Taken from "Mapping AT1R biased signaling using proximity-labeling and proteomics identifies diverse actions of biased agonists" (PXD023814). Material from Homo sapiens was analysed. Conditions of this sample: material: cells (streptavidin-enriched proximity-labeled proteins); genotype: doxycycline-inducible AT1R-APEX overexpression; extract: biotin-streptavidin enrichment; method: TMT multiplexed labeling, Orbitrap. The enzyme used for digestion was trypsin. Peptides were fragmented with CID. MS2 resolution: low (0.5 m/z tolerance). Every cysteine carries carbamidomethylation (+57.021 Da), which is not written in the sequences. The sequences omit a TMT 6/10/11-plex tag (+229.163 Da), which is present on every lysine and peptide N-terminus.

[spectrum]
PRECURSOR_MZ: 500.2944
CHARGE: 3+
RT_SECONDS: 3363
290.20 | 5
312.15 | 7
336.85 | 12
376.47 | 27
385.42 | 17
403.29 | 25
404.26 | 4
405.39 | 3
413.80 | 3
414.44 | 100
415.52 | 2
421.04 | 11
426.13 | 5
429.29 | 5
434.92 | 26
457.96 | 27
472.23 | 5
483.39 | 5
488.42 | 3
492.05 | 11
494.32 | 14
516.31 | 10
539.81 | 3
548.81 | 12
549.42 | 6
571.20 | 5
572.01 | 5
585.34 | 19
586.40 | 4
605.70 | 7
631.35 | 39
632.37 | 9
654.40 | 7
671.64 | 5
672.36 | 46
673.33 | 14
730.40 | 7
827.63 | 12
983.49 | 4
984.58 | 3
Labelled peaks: 290.20 = y2 +DR, 403.29 = y3 +I, 516.31 = y4 +I, 631.35 = y5 +D, 730.40 = y6 +V, 414.44 = y7++ +P, 457.96 = y8++ +S, 472.23 = b2 +EI, 585.34 = b3 +L, 672.36 = b4 +S, 336.85 = b4++, 385.42 = b5++ +P, 434.92 = b6++ +V, 983.49 = b7 +D, 548.81 = b8++ +I, 376.47 = b5-H2O++, 483.39 = b7-H2O++, 539.81 = b8-H2O++, 494.32 = precursor-H2O+++, 404.26 = y3 M+1, 586.40 = b3 M+1, 632.37 = y5 M+1, 673.33 = b4 M+1, 984.58 = b7 M+1
Ranked matches:
1. EILSPVDIIDR, 0.99
Mods: only the fixed ones; Calculated monoisotopic mass: 1497.8605 Da; Precursor mass error: +0.5 ppm; Explained intensity: 82%; Bond coverage: 8 of 10; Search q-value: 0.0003; Protein match: Phospholipid phosphatase 3 (PLPP3, O14495); Protein positions: 294-304; Measured neutral mass: 1497.861 Da